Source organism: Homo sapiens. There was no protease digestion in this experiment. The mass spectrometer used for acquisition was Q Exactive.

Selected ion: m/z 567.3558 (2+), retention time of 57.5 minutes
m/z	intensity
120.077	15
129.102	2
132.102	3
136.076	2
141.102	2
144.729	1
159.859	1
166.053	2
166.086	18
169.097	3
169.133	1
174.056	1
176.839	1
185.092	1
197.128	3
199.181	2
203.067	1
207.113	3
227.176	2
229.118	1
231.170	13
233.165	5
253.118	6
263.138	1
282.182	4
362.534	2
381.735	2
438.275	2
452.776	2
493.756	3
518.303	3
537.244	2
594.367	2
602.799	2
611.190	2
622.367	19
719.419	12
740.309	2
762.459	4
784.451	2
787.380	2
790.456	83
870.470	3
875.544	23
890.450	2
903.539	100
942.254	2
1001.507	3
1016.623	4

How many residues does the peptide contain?
Length: 11 residues.

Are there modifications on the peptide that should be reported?
No, nothing to report.

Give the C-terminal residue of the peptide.
V (valine).

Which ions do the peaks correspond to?
231.170: y2; 185.092: b2; 622.367: b6; 719.419: b7; 790.456: b8; 903.539: b9; 1016.623: b10; 762.459: a8; 875.544: a9; 141.102: int. PA-28; 169.097: int. PA; 199.181: int. LL-28; 227.176: int. LL; 282.182: int. PAL

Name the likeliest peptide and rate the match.
SPRPALPALLV
How sure: high, 99%